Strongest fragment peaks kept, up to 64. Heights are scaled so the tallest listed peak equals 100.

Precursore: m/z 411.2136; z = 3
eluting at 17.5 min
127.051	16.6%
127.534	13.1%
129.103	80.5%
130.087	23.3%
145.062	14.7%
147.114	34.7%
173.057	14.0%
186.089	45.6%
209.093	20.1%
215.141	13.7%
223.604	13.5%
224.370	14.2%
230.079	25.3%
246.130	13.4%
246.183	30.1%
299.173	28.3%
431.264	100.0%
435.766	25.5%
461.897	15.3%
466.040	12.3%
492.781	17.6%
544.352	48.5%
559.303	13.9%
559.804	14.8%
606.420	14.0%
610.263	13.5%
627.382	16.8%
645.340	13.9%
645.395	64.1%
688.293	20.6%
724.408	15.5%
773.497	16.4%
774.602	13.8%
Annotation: 147.114 [y1] | 246.183 [y2] | 431.264 [y4] | 544.352 [y5] | 645.395 [y6] | 773.497 [y7] | 559.303 [y10^2] | 230.079 [b3] | 688.293 [b7] | 129.103 [y1-18] | 130.087 [y1-17] | 627.382 [y6-18] | 435.766 [y8-17^2] | 492.781 [y9-18^2] | 145.062 [GD-28 internal] | 173.057 [GD internal] | 186.089 [GQ internal] | 215.141 [TL internal] | 299.173 [LGQ internal] | 559.804 [y10^2 iso1]
Match: GGDDNKTLGQVK
Certainty: 0.99
Elemental formula: C50H86N16O20
Explained intensity: 77%
Source protein: Histone deacetylase complex subunit SAP18 (LOC113498124, A0A7E5W004)
Protein positions: 113-124
Protein's organism: Trichoplusia ni
Measured neutral mass: 1230.619 Da
Order not fixed by the main ion series: D4-N5, G9-Q10

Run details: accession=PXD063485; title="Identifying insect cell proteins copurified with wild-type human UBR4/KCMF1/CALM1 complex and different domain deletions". The sample originates from Trichoplusia ni. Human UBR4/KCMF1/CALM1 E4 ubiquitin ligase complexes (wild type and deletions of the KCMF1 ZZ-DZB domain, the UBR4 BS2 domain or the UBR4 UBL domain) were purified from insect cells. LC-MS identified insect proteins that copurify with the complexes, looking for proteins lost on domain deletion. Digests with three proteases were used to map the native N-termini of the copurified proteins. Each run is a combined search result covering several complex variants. The sample: strain: High Five cells; material: purified recombinant human UBR4/KCMF1/CALM1 complex with copurified insect proteins; extract: HisTrap affinity and size-exclusion purification. Protein digestion was performed with trypsin. The instrument was Orbitrap Exploris 480, and the fragmentation method was HCD.